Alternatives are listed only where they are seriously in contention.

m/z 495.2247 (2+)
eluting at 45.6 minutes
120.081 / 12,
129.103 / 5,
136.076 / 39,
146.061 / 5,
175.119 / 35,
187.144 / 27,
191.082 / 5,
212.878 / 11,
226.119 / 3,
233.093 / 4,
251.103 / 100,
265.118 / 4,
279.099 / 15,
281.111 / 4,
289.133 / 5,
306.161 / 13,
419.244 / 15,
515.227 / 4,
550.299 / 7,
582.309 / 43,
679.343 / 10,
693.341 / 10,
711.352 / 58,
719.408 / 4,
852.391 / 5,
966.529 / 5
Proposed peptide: DYEYLMR
Reliability: 99%
Other candidates: -
Modifications: none | Calculated mass: 988.4324 Da | Error: +2.5 ppm | Intensity explained: 74% | Backbone bonds with an ion: 5 of 6 | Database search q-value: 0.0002 | Protein: Ribonuclease E (rne, Q57DJ7) | Protein positions: 312-318 | Organism: Brucella abortus | Observed mass: 988.435 Da
Fragment matches:
120.081 / 12 "n/a",
129.103 / 5 "n/a",
136.076 / 39 "imm Y",
146.061 / 5 "n/a",
175.119 / 35 "y1",
187.144 / 27 "n/a",
191.082 / 5 "n/a",
212.878 / 11 "n/a",
226.119 / 3 "n/a",
233.093 / 4 "n/a",
251.103 / 100 "a2",
265.118 / 4 "n/a",
279.099 / 15 "b2",
281.111 / 4 "n/a",
289.133 / 5 "y2-NH3",
306.161 / 13 "y2",
419.244 / 15 "y3",
515.227 / 4 "n/a",
550.299 / 7 "n/a",
582.309 / 43 "y4",
679.343 / 10 "n/a",
693.341 / 10 "y5-H2O",
711.352 / 58 "y5",
719.408 / 4 "n/a",
852.391 / 5 "n/a",
966.529 / 5 "n/a"

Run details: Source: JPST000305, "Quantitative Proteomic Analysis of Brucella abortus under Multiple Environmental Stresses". Organism of origin: Brucella abortus. The sample: strain: 104-M; material: cells. Digestion was done with trypsin. Instrument: Q Exactive.